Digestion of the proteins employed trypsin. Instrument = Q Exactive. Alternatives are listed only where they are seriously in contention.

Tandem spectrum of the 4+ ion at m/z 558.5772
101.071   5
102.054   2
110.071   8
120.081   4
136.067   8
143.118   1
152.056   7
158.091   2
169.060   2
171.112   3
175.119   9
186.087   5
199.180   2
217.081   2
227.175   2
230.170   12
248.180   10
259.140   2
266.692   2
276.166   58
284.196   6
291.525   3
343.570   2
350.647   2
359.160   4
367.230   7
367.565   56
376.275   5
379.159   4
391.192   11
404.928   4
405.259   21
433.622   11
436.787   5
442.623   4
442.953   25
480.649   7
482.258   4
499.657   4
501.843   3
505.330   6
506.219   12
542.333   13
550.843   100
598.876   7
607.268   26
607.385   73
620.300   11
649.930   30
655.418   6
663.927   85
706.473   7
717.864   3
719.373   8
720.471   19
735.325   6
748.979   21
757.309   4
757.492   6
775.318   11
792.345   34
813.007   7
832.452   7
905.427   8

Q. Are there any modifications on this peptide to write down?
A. Yes (a TMT 6/10/11-plex tag on the N-terminus and a TMT 6/10/11-plex tag on K2).

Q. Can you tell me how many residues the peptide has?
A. The peptide has 15 residues.

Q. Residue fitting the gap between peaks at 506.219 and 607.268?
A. Between the peaks lies a gap of 101.049, matching threonine (T), for which the residue mass is 101.048.

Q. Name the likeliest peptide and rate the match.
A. [+229.1629]-RK[+229.1629]EIDLLLGQTDDTR, 99%

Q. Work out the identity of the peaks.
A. 101.071 [imm. Q]; 102.054 [imm. E]; 143.118 [internal-LG-CO]; 158.091 [y1-NH3]; 171.112 [internal-LG]; 175.119 [y1]; 186.087 [internal-GQ]; 199.180 [internal-LL-CO]; 217.081 [internal-TD]; 227.175 [internal-LL]; 230.170 [tag ion]; 259.140 [y2-NH3]; 276.166 [y2]; 284.196 [internal-LLG]; 291.525 [b3 3+]; 359.160 [y6-H2O 2+]; 367.565 [b5 3+]; 391.192 [y3]; 405.259 [b6 3+]; 436.787 [b3 2+]; 442.953 [b7 3+]; 480.649 [b8 3+]; 499.657 [b9 3+]; 506.219 [y4]; 550.843 [b5 2+]; 598.876 [b6-NH3 2+]; 607.268 [y5]; 607.385 [b6 2+]; 655.418 [b7-NH3 2+]; 663.927 [b7 2+]; 720.471 [b8 2+]; 735.325 [y6]; 748.979 [b9 2+]; 775.318 [y7-NH3]; 792.345 [y7]; 813.007 [b10 2+]; 905.427 [y8]